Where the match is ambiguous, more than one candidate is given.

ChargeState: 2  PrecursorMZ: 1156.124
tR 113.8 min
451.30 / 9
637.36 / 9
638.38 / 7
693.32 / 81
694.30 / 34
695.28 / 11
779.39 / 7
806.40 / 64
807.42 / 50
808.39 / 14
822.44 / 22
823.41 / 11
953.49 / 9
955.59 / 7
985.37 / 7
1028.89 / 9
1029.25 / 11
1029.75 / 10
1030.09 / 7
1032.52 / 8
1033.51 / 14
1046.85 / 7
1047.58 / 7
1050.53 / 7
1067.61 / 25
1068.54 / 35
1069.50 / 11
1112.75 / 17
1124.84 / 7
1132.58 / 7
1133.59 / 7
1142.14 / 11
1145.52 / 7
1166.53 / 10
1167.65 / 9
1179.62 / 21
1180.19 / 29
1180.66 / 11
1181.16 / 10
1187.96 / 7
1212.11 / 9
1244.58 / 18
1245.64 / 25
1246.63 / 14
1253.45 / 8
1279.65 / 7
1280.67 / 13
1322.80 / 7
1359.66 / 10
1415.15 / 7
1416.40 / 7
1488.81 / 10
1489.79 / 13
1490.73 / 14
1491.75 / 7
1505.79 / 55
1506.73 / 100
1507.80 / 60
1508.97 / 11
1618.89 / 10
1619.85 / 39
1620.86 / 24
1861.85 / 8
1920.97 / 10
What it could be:
1. (+304.21)-SWDIPELVNMGQWK(+304.21) (confidence 99%)
PTMs: a TMTpro tag on the N-terminus and a TMTpro tag on K14
Share of listed intensity explained: 38%
Bonds covered: 9 of 13
Precursor neutral mass: 2310.233 Da
Peptide ends: one end was not made by the enzyme
Annotation:
451.30 / 9 (y_1)
637.36 / 9 (y_2)
638.38 / 7 (?)
693.32 / 81 (b_3)
694.30 / 34 (b_3 13C)
695.28 / 11 (?)
779.39 / 7 (?)
806.40 / 64 (b_4)
807.42 / 50 (?)
808.39 / 14 (?)
822.44 / 22 (y_4)
823.41 / 11 (y_4 13C)
953.49 / 9 (y_5)
955.59 / 7 (?)
985.37 / 7 (?)
1028.89 / 9 (?)
1029.25 / 11 (?)
1029.75 / 10 (?)
1030.09 / 7 (?)
1032.52 / 8 (b_6)
1033.51 / 14 (?)
1046.85 / 7 (?)
1047.58 / 7 (?)
1050.53 / 7 (y_6-17)
1067.61 / 25 (y_6)
1068.54 / 35 (?)
1069.50 / 11 (?)
1112.75 / 17 (?)
1124.84 / 7 (?)
1132.58 / 7 (?)
1133.59 / 7 (?)
1142.14 / 11 (?)
1145.52 / 7 (b_7)
1166.53 / 10 (y_7)
1167.65 / 9 (y_7 13C)
1179.62 / 21 (?)
1180.19 / 29 (?)
1180.66 / 11 (?)
1181.16 / 10 (?)
1187.96 / 7 (?)
1212.11 / 9 (?)
1244.58 / 18 (b_8)
1245.64 / 25 (?)
1246.63 / 14 (?)
1253.45 / 8 (?)
1279.65 / 7 (y_8)
1280.67 / 13 (?)
1322.80 / 7 (?)
1359.66 / 10 (?)
1415.15 / 7 (?)
1416.40 / 7 (?)
1488.81 / 10 (y_10-17)
1489.79 / 13 (b_10)
1490.73 / 14 (b_10 13C)
1491.75 / 7 (?)
1505.79 / 55 (y_10)
1506.73 / 100 (?)
1507.80 / 60 (?)
1508.97 / 11 (?)
1618.89 / 10 (y_11)
1619.85 / 39 (?)
1620.86 / 24 (?)
1861.85 / 8 (?)
1920.97 / 10 (?)

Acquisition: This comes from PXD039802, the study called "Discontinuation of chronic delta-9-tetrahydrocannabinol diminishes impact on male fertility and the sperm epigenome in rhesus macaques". Sample organism: Macaca mulatta. Recorded for this sample: run type: fraction series; material: seminal fluid; mixed conditions: pre-THC, moderate THC, heavy THC and post-discontinuation samples plus pooled reference. Protease used: trypsin. Acquisition instrument: Orbitrap Fusion. Fragment tolerance: 0.5 m/z.